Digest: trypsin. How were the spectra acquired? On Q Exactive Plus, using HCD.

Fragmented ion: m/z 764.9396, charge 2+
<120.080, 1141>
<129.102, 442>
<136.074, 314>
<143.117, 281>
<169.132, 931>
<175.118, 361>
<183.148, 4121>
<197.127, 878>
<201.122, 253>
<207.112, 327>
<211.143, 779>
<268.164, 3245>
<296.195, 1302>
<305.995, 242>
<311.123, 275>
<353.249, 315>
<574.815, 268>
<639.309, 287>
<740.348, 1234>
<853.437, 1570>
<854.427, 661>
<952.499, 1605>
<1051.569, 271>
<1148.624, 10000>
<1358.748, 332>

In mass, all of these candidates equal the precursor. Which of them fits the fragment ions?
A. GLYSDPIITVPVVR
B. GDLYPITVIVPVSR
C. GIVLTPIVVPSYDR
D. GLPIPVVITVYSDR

Answer D: GLPIPVVITVYSDR. Matched b and y ions by option: 2 for A, 1 for B, 2 for C and 10 for D.

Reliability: high
Fragment matches:
Y immonium	136.07
a2	143.12
PV-28 internal	169.13
y1	175.12
LP-28 internal	183.15
PV internal	197.13
TV internal	201.12
LP internal	211.14
b3	268.16
PVV internal	296.20
y10^2	574.82
y5	639.31
y6	740.35
y7	853.44
y8	952.50
y9	1051.57
y10	1148.62
y12	1358.75